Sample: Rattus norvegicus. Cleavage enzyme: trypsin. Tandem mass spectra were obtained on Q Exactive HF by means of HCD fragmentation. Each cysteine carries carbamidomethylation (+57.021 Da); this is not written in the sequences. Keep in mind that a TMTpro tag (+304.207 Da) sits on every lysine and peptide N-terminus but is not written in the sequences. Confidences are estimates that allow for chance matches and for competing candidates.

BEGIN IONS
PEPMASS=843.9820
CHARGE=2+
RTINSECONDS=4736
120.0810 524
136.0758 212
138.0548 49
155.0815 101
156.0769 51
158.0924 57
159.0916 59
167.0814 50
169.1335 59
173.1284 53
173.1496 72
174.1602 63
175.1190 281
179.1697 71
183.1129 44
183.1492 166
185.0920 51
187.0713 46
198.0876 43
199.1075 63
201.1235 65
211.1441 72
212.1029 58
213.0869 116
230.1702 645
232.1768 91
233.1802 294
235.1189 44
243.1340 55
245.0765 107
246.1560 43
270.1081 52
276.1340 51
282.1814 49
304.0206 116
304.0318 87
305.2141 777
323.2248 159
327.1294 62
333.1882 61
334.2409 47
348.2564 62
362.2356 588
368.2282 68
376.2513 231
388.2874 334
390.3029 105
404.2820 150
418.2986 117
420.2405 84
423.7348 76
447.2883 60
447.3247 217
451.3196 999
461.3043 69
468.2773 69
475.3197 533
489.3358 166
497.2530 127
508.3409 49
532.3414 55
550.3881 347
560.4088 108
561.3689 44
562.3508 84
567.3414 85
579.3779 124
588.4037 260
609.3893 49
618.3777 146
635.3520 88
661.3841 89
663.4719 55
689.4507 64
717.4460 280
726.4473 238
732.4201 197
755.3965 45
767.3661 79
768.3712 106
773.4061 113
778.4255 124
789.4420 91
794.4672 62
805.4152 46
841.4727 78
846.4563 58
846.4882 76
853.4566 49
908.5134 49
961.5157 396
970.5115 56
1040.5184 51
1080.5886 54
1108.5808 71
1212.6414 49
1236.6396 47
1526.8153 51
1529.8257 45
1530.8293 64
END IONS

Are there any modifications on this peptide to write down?
None to report.

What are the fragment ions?
120.0810 [Imm-F]; 305.2141 [tag ion]; 334.2409 [a1+]; 362.2356 [b1+]; 447.3247 [a2+]; 451.3196 [y1+]; 475.3197 [b2+]; 560.4088 [a3+]; 561.3689 [y2-H2O+]; 562.3508 [y2-NH3+]; 579.3779 [y2+]; 588.4037 [b3+]; 689.4507 [a4+]; 717.4460 [b4+]; 726.4473 [y3+]; 841.4727 [y4+]; 846.4882 [b5+]; 961.5157 [b6+]; 970.5115 [y5+]; 1080.5886 [a7+]; 1108.5808 [b7+]; 1212.6414 [y7+]; 1236.6396 [b8+]

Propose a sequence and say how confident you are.
GLLEEDFQK
Certainty: 99%

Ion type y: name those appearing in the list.
y1, y2, y3, y4, y5 and y7.